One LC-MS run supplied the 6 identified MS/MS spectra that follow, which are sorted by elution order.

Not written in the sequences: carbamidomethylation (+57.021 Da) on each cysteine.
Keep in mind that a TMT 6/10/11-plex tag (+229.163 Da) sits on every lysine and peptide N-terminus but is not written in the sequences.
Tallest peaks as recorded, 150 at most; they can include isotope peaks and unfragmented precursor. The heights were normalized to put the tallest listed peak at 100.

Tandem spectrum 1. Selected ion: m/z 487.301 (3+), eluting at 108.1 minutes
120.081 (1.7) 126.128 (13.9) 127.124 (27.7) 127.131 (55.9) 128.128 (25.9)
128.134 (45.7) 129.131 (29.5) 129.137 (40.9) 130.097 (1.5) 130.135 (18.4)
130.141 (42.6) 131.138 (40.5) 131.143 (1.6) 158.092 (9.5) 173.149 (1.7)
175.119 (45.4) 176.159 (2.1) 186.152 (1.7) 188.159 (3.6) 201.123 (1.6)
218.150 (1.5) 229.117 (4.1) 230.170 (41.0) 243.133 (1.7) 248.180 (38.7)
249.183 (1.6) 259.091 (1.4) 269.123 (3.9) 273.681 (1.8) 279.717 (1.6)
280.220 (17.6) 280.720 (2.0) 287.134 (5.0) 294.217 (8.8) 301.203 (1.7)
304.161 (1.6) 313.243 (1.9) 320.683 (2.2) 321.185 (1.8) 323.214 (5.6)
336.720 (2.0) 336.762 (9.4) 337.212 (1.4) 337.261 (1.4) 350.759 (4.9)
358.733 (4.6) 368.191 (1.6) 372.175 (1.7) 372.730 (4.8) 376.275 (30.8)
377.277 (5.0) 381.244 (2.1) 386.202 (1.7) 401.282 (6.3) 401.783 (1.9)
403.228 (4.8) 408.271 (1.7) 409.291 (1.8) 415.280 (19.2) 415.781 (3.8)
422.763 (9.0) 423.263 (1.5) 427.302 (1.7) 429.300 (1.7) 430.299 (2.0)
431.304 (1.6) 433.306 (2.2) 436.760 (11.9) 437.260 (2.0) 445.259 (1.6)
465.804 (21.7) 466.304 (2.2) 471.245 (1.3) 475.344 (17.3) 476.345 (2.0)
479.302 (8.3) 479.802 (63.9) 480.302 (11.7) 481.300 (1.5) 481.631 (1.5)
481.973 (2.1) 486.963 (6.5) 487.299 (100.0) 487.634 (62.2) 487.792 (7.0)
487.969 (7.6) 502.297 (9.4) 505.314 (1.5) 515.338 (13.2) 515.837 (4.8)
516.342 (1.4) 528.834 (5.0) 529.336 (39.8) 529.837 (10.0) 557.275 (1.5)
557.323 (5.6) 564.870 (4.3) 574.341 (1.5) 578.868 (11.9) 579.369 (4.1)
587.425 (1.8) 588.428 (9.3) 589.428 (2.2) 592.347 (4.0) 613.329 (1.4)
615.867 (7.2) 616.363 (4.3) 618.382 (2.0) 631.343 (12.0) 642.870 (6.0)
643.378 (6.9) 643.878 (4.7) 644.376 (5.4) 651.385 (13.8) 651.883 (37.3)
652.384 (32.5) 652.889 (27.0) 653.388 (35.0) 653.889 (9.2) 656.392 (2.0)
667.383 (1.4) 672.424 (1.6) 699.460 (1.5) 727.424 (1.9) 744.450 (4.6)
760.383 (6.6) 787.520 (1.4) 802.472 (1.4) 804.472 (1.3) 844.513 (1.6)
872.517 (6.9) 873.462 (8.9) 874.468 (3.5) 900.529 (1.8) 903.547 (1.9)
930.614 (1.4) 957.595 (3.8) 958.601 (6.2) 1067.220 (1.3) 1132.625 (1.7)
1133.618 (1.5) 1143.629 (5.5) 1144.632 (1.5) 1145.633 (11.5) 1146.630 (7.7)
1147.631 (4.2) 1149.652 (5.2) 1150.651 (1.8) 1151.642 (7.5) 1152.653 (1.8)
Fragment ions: 126.128 = reporter | 127.124 = reporter | 127.131 = reporter | 128.128 = reporter | 128.134 = reporter | 129.131 = reporter | 129.137 = reporter | 130.135 = reporter | 130.141 = reporter | 131.138 = reporter | 131.143 = reporter | 158.092 = y1-NH3 | 175.119 = y1 | 230.170 = whole tag | 287.134 = y2-NH3 | 294.217 = b1 2+ | 304.161 = y2 | 350.759 = b2 2+ | 372.175 = internal-IEE | 386.202 = y3-NH3 | 403.228 = y3 | 415.280 = b3 2+ | 415.781 = b3 2+ iso1 | 471.245 = internal-IEEV | 479.802 = b4 2+ | 480.302 = b4 2+ iso1 | 481.300 = precursor-H2O 3+ | 481.631 = precursor-H2O 3+ iso1 | 487.299 = precursor 3+ | 487.634 = precursor 3+ iso1 | 487.969 = precursor 3+ iso2 | 502.297 = y4 | 529.336 = b5 2+ | 529.837 = b5 2+ iso1 | 578.868 = b6 2+ | 579.369 = b6 2+ iso1 | 587.425 = b1 | 613.329 = y5-H2O | 631.343 = y5 | 760.383 = y6 | 873.462 = y7 | 874.468 = y7 iso1 | 958.601 = b4
Putative IDs:
1) KIEEVVER: 0.99
Matched intensity: 58%; Source protein: Aldehyde dehydrogenase X, mitochondrial (ALDH1B1, P30837)
Looks chimeric with: RSTVAQLVK (3+), giving 376.275 = y1 | 475.344 = y2 | 588.428 = y3 | 744.450 = b5 | 787.520 = y5 | 872.517 = b6

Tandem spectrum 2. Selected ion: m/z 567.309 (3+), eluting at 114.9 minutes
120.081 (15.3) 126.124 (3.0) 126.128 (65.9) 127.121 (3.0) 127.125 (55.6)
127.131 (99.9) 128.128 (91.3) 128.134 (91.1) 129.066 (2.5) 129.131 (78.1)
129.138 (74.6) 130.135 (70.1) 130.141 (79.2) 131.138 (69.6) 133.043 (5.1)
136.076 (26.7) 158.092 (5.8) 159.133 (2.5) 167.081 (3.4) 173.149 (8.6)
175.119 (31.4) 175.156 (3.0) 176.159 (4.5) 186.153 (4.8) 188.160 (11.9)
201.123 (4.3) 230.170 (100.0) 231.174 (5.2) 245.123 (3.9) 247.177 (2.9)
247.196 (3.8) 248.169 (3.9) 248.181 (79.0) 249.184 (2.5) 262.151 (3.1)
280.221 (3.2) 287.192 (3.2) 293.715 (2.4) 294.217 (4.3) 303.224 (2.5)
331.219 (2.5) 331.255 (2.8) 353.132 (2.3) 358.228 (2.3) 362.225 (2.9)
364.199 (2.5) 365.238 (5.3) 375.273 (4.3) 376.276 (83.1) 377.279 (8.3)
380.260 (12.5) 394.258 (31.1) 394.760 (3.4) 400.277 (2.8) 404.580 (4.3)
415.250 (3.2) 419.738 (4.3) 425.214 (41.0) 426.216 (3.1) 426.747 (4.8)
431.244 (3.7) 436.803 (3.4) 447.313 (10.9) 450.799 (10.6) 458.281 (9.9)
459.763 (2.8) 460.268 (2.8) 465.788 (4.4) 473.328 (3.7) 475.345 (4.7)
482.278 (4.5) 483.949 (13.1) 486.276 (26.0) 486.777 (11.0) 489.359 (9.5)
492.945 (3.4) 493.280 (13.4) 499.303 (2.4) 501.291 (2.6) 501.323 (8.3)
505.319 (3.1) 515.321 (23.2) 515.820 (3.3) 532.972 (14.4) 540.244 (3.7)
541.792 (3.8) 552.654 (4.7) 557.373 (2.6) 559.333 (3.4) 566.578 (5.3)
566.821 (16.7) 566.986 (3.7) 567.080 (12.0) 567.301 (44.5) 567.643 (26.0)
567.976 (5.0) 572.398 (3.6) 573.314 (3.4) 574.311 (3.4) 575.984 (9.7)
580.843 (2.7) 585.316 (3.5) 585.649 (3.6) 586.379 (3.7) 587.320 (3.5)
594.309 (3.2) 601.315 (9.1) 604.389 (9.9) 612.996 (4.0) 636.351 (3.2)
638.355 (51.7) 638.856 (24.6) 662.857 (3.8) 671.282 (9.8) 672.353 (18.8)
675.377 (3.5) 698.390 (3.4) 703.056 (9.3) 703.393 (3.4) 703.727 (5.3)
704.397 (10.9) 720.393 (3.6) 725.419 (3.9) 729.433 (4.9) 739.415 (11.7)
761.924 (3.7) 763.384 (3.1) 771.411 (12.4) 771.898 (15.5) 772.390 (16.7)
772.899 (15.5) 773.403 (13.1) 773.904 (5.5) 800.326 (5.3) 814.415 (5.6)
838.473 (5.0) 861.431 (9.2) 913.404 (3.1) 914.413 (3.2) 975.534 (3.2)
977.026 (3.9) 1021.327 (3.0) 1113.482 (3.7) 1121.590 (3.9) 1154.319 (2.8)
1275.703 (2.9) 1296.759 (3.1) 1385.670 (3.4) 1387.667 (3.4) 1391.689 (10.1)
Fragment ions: 126.124 = reporter | 126.128 = reporter | 127.121 = reporter | 127.125 = reporter | 127.131 = reporter | 128.128 = reporter | 128.134 = reporter | 129.131 = reporter | 129.138 = reporter | 130.135 = reporter | 130.141 = reporter | 131.138 = reporter | 136.076 = imm Y | 158.092 = y1-NH3 | 175.119 = y1 | 230.170 = whole tag | 231.174 = whole tag iso1 | 245.123 = y2-NH3 | 262.151 = y2 | 294.217 = b1 2+ | 394.258 = b3 2+ | 394.760 = b3 2+ iso1 | 425.214 = y3 | 426.216 = y3 iso1 | 450.799 = b4 2+ | 515.321 = b5 2+ | 515.820 = b5 2+ iso1 | 540.244 = y4 | 580.843 = b6 2+ | 638.355 = b7 2+ | 638.856 = b7 2+ iso1 | 671.282 = y5 | 800.326 = y6 | 913.404 = y7 | 914.413 = y7 iso1 | 1113.482 = y9 | 1275.703 = b7
Putative IDs:
1) KAEIEMDYSR: 0.99
Matched intensity: 57%

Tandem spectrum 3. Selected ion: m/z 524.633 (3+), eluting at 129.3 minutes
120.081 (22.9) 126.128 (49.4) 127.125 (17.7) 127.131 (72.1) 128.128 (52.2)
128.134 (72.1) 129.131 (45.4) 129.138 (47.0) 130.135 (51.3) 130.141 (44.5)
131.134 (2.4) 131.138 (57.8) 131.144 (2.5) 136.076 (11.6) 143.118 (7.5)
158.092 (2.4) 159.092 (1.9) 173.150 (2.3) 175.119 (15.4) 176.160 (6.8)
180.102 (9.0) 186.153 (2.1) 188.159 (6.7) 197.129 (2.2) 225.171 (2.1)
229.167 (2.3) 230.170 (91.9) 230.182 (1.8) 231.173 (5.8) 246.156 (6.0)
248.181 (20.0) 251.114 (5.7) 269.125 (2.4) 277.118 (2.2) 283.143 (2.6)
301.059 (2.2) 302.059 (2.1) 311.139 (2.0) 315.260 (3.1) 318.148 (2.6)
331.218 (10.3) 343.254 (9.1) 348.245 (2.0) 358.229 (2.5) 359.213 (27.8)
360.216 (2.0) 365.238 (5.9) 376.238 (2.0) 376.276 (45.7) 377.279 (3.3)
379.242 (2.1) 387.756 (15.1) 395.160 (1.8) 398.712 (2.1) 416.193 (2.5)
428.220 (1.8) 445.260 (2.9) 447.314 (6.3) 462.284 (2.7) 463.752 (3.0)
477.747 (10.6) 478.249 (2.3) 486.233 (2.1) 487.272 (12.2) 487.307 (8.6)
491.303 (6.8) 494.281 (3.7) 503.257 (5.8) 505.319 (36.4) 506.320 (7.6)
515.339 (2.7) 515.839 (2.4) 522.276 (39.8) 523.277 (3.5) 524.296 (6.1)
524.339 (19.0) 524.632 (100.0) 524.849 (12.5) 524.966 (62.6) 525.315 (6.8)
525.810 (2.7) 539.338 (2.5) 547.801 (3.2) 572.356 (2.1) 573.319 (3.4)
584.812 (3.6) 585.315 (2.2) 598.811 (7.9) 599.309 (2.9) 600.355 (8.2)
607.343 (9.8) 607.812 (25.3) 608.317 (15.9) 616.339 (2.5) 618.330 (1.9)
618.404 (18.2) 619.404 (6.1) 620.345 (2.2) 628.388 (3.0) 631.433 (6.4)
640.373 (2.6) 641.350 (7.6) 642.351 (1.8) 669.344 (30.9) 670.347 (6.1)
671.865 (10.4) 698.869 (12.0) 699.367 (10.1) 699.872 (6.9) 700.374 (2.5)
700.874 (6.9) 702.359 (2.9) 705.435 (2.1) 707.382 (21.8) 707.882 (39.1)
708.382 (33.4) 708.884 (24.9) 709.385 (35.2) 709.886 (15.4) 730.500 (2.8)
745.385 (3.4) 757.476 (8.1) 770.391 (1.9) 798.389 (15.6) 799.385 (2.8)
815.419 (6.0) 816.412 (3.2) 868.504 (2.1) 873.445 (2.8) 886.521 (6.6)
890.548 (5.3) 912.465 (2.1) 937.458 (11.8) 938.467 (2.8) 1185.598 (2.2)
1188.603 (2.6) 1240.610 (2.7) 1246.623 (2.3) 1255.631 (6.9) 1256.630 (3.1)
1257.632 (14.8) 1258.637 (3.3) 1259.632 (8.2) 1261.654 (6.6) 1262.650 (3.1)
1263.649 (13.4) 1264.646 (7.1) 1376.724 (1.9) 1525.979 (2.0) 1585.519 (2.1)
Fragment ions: 120.081 = imm F | 126.128 = reporter | 127.125 = reporter | 127.131 = reporter | 128.128 = reporter | 128.134 = reporter | 129.131 = reporter | 129.138 = reporter | 130.135 = reporter | 130.141 = reporter | 131.134 = reporter | 131.138 = reporter | 131.144 = reporter | 136.076 = imm Y | 230.170 = whole tag | 231.173 = whole tag iso1 | 331.218 = a1 | 359.213 = b1 | 360.216 = b1 iso1 | 376.276 = y1 | 377.279 = y1 iso1 | 379.242 = y4-NH3 2+ | 387.756 = y4 2+ | 477.747 = b5 2+ | 478.249 = b5 2+ iso1 | 487.307 = y2-H2O | 494.281 = a2 | 505.319 = y2 | 506.320 = y2 iso1 | 522.276 = b2 | 523.277 = b2 iso1 | 524.632 = precursor 3+ | 524.966 = precursor 3+ iso1 | 598.811 = b7 2+ | 599.309 = b7 2+ iso1 | 607.343 = y7 2+ | 618.404 = y3 | 619.404 = y3 iso1 | 641.350 = a3 | 642.351 = a3 iso1 | 669.344 = b3 | 670.347 = b3 iso1 | 757.476 = y4-NH3 | 770.391 = a4 | 798.389 = b4 | 799.385 = b4 iso1 | 886.521 = y5-NH3 | 937.458 = b5-NH3 | 938.467 = b5-NH3 iso1
Putative IDs:
1) EYFERLEK: 0.99
Matched intensity: 64%; Source protein: cAMP-dependent protein kinase type I-alpha regulatory subunit (PRKAR1A, P10644)

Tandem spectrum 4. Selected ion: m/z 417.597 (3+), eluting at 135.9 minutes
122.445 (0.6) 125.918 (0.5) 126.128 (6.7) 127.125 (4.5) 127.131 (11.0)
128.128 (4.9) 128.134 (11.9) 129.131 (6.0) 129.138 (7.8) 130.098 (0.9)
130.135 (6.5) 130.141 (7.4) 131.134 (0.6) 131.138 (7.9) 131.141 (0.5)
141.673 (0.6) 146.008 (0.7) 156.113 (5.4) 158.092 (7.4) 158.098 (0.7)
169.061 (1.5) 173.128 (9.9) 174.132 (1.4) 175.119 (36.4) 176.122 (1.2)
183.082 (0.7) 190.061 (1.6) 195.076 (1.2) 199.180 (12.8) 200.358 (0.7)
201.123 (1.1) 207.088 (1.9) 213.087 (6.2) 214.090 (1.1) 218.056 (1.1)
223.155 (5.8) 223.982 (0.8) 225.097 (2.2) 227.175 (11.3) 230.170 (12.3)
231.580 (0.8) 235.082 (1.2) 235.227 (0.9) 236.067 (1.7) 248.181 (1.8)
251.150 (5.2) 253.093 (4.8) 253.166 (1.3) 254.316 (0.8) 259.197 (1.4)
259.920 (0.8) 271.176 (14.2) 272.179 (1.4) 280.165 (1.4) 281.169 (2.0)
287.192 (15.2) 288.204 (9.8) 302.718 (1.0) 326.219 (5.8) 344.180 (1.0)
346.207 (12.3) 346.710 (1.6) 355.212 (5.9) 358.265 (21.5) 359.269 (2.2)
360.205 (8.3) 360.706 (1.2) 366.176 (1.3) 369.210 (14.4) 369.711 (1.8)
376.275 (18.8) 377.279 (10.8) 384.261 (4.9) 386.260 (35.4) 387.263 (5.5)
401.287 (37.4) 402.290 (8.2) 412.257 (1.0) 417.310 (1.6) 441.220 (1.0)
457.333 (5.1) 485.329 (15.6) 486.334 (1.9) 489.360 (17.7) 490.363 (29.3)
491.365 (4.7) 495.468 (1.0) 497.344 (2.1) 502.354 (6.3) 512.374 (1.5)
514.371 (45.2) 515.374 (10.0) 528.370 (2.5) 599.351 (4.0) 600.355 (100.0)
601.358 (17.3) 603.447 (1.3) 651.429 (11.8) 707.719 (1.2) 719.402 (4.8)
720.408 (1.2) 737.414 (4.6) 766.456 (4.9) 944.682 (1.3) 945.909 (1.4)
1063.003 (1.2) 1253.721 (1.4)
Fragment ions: 126.128 = reporter | 127.125 = reporter | 127.131 = reporter | 128.128 = reporter | 128.134 = reporter | 129.131 = reporter | 129.138 = reporter | 130.135 = reporter | 130.141 = reporter | 131.134 = reporter | 131.138 = reporter | 131.141 = reporter | 158.092 = y1-NH3 | 175.119 = y1 | 176.122 = y1 iso1 | 199.180 = internal-LL-CO | 223.155 = internal-HL-CO | 225.097 = internal-DH-CO | 227.175 = internal-LL | 230.170 = whole tag | 251.150 = internal-HL | 253.093 = internal-DH | 259.197 = a1 | 271.176 = y2-NH3 | 272.179 = y2-NH3 iso1 | 287.192 = b1 | 288.204 = y2 | 326.219 = y5 2+ | 358.265 = a2 | 359.269 = a2 iso1 | 360.205 = b5-H2O 2+ | 360.706 = b5-H2O 2+ iso1 | 366.176 = internal-DHL | 369.210 = b5 2+ | 369.711 = b5 2+ iso1 | 384.261 = y3-NH3 | 386.260 = b2 | 387.263 = b2 iso1 | 401.287 = y3 | 402.290 = y3 iso1 | 457.333 = a3 | 485.329 = b3 | 486.334 = b3 iso1 | 497.344 = y4-NH3 | 514.371 = y4 | 515.374 = y4 iso1 | 600.355 = b4 | 601.358 = b4 iso1 | 651.429 = y5 | 719.402 = b5-H2O | 720.408 = b5-H2O iso1 | 737.414 = b5 | 766.456 = y6
Putative IDs:
1) GVVDHLLLR: 0.99
Matched intensity: 76%; Source protein: Cyclic GMP-AMP synthase (CGAS, Q8N884)

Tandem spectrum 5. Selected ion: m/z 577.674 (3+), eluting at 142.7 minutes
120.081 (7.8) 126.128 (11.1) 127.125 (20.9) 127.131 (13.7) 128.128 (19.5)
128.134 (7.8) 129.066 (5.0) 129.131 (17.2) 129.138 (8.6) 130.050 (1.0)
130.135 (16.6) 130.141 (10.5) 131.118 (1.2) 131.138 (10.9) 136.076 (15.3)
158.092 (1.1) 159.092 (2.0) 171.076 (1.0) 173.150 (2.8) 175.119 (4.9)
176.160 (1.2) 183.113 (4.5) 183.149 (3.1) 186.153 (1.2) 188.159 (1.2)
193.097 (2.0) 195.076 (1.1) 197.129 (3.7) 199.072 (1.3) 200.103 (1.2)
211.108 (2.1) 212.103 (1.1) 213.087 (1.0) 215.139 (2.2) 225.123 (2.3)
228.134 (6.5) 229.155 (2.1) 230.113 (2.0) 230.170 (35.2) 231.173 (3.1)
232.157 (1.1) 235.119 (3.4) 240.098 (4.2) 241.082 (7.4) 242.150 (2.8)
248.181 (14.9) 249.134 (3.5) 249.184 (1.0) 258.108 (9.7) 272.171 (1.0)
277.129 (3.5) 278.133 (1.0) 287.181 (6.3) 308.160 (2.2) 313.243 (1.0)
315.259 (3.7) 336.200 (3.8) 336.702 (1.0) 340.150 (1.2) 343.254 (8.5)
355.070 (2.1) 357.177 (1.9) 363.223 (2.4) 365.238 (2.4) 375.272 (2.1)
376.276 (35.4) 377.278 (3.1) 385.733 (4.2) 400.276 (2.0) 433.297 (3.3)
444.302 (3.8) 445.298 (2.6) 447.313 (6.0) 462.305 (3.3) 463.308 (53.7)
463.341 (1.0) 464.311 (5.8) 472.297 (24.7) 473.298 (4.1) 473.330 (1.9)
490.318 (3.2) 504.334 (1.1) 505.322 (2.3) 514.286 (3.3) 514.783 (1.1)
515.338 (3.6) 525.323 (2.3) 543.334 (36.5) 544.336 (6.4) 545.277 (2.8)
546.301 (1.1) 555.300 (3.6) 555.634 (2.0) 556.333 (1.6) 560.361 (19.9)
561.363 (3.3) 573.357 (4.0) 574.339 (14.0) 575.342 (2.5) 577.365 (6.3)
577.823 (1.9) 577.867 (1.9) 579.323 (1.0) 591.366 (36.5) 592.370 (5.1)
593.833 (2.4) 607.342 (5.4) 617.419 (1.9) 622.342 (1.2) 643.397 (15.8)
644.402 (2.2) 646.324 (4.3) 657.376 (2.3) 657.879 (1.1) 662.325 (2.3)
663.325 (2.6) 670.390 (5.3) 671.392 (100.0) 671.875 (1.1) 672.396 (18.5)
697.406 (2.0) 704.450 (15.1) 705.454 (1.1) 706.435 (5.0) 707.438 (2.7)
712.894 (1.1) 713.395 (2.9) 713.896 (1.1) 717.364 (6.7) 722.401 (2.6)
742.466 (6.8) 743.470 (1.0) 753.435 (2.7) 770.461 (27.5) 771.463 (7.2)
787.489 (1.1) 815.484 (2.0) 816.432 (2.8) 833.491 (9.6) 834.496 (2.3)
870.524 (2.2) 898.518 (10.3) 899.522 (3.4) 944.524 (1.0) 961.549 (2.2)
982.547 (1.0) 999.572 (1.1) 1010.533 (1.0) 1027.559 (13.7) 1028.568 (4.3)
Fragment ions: 126.128 = reporter | 127.125 = reporter | 127.131 = reporter | 128.128 = reporter | 128.134 = reporter | 129.131 = reporter | 129.138 = reporter | 130.135 = reporter | 130.141 = reporter | 131.138 = reporter | 200.103 = internal-AQ | 228.134 = internal-QV | 230.113 = internal-QE-CO | 230.170 = whole tag | 231.173 = whole tag iso1 | 232.157 = y2 2+ | 240.098 = internal-QE-H2O | 242.150 = internal-LQ | 258.108 = internal-QE | 287.181 = y3-H2O 2+ | 315.259 = a1 | 343.254 = b1 | 357.177 = internal-VQE | 376.276 = y1 | 377.278 = y1 iso1 | 444.302 = a2 | 445.298 = y2-H2O | 463.308 = y2 | 464.311 = y2 iso1 | 472.297 = b2 | 473.298 = b2 iso1 | 515.338 = a3 | 525.323 = b3-H2O | 543.334 = b3 | 544.336 = b3 iso1 | 573.357 = y3-H2O | 574.339 = y3-NH3 | 575.342 = y3-NH3 iso1 | 591.366 = y3 | 592.370 = y3 iso1 | 643.397 = a4 | 644.402 = a4 iso1 | 671.392 = b4 | 672.396 = b4 iso1 | 704.450 = y4 | 705.454 = y4 iso1 | 742.466 = a5 | 743.470 = a5 iso1 | 753.435 = b5-NH3 | 770.461 = b5 | 771.463 = b5 iso1 | 815.484 = y5-H2O | 833.491 = y5 | 834.496 = y5 iso1 | 870.524 = a6 | 898.518 = b6 | 899.522 = b6 iso1 | 944.524 = y6-NH3 | 961.549 = y6 | 999.572 = a7 | 1010.533 = b7-NH3 | 1027.559 = b7 | 1028.568 = b7 iso1
Putative IDs:
1) LEAQVQELQSK: 0.99
Matched intensity: 73%; Source protein: Myosin-11 (MYH11, P35749)

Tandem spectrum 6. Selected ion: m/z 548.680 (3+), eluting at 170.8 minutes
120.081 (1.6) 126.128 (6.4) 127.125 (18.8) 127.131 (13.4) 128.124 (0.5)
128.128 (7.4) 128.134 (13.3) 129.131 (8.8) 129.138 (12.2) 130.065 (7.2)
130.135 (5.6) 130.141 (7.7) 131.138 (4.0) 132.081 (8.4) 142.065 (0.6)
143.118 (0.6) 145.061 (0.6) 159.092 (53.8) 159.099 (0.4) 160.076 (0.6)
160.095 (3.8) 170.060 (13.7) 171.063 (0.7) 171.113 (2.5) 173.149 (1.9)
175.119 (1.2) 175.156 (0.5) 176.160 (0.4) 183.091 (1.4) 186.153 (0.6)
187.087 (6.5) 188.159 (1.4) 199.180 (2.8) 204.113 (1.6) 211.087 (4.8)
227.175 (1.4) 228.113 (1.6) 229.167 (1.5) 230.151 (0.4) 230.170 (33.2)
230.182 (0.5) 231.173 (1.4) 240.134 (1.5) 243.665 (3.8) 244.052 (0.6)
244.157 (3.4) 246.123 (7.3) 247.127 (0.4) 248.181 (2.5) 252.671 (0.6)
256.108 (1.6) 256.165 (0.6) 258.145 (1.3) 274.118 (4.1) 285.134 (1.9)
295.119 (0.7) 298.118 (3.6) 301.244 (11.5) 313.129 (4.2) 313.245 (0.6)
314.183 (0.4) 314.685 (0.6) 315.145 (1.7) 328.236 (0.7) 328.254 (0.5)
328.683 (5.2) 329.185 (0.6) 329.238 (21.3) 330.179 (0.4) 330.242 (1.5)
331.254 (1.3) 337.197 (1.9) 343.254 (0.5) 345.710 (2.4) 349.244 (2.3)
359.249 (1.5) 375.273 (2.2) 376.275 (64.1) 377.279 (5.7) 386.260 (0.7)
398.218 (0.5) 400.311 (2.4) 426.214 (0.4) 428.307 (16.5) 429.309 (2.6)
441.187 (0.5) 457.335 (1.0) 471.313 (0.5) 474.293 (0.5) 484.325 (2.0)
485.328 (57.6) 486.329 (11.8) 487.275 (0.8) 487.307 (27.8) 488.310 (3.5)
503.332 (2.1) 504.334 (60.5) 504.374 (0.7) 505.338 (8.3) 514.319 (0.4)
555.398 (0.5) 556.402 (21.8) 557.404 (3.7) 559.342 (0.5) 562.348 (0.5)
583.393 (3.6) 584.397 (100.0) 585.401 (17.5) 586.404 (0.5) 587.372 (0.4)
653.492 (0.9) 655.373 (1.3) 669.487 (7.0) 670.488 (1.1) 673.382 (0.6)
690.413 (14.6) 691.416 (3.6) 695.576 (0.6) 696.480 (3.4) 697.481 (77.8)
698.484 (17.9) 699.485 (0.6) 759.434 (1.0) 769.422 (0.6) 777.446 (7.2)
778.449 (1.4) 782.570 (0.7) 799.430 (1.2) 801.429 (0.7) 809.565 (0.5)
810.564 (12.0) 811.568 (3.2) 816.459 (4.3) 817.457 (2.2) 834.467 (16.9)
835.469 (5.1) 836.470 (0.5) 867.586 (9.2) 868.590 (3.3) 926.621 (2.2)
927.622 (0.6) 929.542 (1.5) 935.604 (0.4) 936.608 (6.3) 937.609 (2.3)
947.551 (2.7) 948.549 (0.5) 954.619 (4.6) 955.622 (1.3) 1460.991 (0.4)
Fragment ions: 126.128 = reporter | 127.125 = reporter | 127.131 = reporter | 128.124 = reporter | 128.128 = reporter | 128.134 = reporter | 129.131 = reporter | 129.138 = reporter | 130.135 = reporter | 130.141 = reporter | 131.138 = reporter | 143.118 = internal-LG-CO | 145.061 = internal-GS | 159.092 = imm W | 160.095 = imm W iso1 | 171.113 = internal-LG | 199.180 = internal-LL-CO | 227.175 = internal-LL | 230.170 = whole tag | 231.173 = whole tag iso1 | 240.134 = internal-LGS-H2O | 244.157 = y2-NH3 2+ | 246.123 = internal-SW-CO | 247.127 = internal-SW-CO iso1 | 252.671 = y2 2+ | 256.108 = internal-SW-H2O | 256.165 = internal-VGV | 258.145 = internal-LGS | 274.118 = internal-SW | 301.244 = a1 | 315.145 = internal-WQ | 329.238 = b1 | 330.242 = b1 iso1 | 337.197 = y3-NH3 2+ | 345.710 = y3 2+ | 359.249 = y1-NH3 | 376.275 = y1 | 377.279 = y1 iso1 | 400.311 = a2 | 428.307 = b2 | 429.309 = b2 iso1 | 457.335 = a3 | 485.328 = b3 | 486.329 = b3 iso1 | 487.307 = y2-NH3 | 488.310 = y2-NH3 iso1 | 504.334 = y2 | 505.338 = y2 iso1 | 556.402 = a4 | 557.404 = a4 iso1 | 584.397 = b4 | 585.401 = b4 iso1 | 586.404 = b4 iso2 | 669.487 = a5 | 670.488 = a5 iso1 | 673.382 = y3-NH3 | 690.413 = y3 | 691.416 = y3 iso1 | 697.481 = b5 | 698.484 = b5 iso1 | 699.485 = b5 iso2 | 759.434 = y4-H2O | 777.446 = y4 | 778.449 = y4 iso1 | 782.570 = a6 | 810.564 = b6 | 811.568 = b6 iso1 | 816.459 = y5-H2O | 817.457 = y5-H2O iso1 | 834.467 = y5 | 835.469 = y5 iso1 | 836.470 = y5 iso2 | 867.586 = b7 | 868.590 = b7 iso1 | 926.621 = a8 | 927.622 = a8 iso1 | 929.542 = y6-H2O | 936.608 = b8-H2O | 937.609 = b8-H2O iso1 | 947.551 = y6 | 948.549 = y6 iso1 | 954.619 = b8 | 955.622 = b8 iso1
Putative IDs:
1) VVGVLLGSWQK: 0.99
Matched intensity: 88%; Source protein: 26S proteasome non-ATPase regulatory subunit 7 (PSMD7, P51665)

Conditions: The sample analysed here came from Homo sapiens. Digestion was done with trypsin. Acquisition: HCD on Q Exactive.